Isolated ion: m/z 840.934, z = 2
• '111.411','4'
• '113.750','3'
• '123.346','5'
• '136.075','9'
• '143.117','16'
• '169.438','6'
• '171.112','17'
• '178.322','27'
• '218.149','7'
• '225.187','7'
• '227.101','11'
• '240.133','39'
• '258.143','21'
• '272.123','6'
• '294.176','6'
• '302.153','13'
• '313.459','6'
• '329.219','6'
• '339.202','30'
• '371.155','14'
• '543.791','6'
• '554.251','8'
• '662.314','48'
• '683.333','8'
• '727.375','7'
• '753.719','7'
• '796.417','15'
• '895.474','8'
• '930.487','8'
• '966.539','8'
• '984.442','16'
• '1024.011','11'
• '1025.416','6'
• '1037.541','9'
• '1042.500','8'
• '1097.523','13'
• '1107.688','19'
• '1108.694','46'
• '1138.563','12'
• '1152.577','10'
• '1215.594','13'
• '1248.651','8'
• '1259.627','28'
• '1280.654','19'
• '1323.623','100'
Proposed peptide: MGLVQDAAVLASSGYAK - 0.90
Elemental formula: C73H121N19O24S
Matched intensity: 14%
Bonds covered: 8 of 16
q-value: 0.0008
Order not shown by the fragments: M1-L3, D6-A7, A11-Y15, A16-K17
Peaks accounted for:
y2	218.149
y7	683.333
y8	796.417
y9	895.474
y10	966.539
y12	1152.577
y13	1280.654
b3	302.153
immonium Y	136.075

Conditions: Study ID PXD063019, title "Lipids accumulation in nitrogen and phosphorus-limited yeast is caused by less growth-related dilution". Organisms in this study: Yarrowia lipolytica and Rhodotorula toruloides. The study tests whether lipid accumulation in nitrogen- or phosphorus-limited oleaginous yeasts comes from higher lipid biosynthetic flux or from less dilution by growth, using 13C-glucose tracing and quantitative proteomics in Rhodotorula toruloides and Yarrowia lipolytica. These runs are label-free, absolute-quantification proteomics of R. toruloides lysate spiked with the UPS2 standard and fractionated by reverse-phase HPLC. Experimental condition: strain: IFO0880; material: cells; method: label-free data-dependent acquisition, Orbitrap Fusion Lumos. The enzyme used for digestion was trypsin. Fragmentation: HCD.